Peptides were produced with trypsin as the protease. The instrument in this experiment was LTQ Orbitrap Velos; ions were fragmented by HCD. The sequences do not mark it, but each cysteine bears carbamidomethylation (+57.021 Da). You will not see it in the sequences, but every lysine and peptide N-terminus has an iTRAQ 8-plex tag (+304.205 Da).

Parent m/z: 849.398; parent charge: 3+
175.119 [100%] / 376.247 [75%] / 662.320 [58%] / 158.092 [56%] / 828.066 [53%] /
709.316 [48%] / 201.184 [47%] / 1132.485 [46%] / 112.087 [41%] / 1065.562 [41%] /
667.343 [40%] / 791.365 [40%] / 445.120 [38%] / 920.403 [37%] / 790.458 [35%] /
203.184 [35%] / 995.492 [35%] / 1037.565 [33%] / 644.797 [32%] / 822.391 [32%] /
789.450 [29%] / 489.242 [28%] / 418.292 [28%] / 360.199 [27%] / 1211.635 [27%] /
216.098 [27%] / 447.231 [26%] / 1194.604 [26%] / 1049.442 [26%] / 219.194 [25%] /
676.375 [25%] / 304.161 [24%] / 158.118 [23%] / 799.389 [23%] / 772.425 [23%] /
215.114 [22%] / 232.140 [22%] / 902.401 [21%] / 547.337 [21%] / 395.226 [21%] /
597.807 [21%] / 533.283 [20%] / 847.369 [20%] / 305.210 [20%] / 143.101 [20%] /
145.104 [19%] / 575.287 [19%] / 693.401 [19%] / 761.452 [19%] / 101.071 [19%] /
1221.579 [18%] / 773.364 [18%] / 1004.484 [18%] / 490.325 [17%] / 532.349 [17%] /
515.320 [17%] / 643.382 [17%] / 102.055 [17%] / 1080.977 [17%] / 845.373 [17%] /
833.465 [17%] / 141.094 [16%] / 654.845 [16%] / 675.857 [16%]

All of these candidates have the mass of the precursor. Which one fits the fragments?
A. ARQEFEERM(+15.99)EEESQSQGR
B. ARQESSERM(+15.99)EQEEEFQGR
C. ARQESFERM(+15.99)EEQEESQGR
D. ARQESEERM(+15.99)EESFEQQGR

Choose A, ARQEFEERM(+15.99)EEESQSQGR.

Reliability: confident
Fragment matches:
m/z 101.071: imm Q
m/z 102.055: imm E
m/z 112.087: imm R-NH3
m/z 158.092: y1-NH3
m/z 175.119: y1
m/z 215.114: y2-NH3
m/z 216.098: SQ internal
m/z 232.140: y2
m/z 305.210: whole tag
m/z 360.199: y3
m/z 376.247: b1
m/z 395.226: b4^2
m/z 447.231: y4
m/z 515.320: b2-NH3
m/z 532.349: b2
m/z 533.283: b6^2
m/z 575.287: y5
m/z 597.807: b7^2
m/z 643.382: b3-NH3
m/z 662.320: y6
m/z 667.343: b8-NH3^2
m/z 675.857: b8^2
m/z 761.452: a4
m/z 772.425: b4-NH3
m/z 789.450: b4
m/z 791.365: y7
m/z 828.066: precursor-CH4SO^3
m/z 902.401: y8-H2O
m/z 920.403: y8
m/z 1037.565: a6
m/z 1049.442: y9
m/z 1065.562: b6
m/z 1132.485: y10-CH4SO
m/z 1194.604: b7